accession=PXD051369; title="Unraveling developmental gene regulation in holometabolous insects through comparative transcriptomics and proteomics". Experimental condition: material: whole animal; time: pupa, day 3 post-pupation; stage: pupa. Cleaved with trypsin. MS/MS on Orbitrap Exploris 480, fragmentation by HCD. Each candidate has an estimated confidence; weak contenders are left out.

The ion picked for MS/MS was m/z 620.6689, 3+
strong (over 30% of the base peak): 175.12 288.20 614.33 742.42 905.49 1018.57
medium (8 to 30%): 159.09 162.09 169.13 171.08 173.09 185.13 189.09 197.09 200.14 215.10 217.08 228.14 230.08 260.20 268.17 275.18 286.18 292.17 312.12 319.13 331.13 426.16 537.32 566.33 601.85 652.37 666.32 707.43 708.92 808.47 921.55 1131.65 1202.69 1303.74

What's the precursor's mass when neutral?
1858.985 Da, which is the difference m/z − 1.00728 multiplied by 3.

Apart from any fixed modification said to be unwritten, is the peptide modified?
Yes, record acetylation on the N-terminus.

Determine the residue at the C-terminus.
That is arginine (R).

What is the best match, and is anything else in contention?
[Acetyl]-ATDNLTALLYKPNDLR [almost certain, 99%]

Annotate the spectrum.
y1+ = 175.12; y2+ = 288.20; y5+ = 614.33; y6+ = 742.42; y7+ = 905.49; y8+ = 1018.57; y9+ = 1131.65; y9++ = 566.33; y10+ = 1202.69; y10++ = 601.85; y11+ = 1303.74; y11++ = 652.37; y12++ = 708.92; b2+ = 215.10; b2-H2O+ = 197.09; b3-H2O+ = 312.12; int(TA) = 173.09; int(AL) = 185.13; int(TD-CO) = 189.09; int(NL-CO) = 200.14; int(TD) = 217.08; int(NL) = 228.14; int(DN) = 230.08; int(LTA-H2O) = 268.17; int(LTA) = 286.18; int(YK) = 292.17; int(TDN) = 331.13

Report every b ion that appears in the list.
b2.

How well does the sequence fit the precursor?
The computed m/z is 620.6669; the error is therefore +3.2 ppm.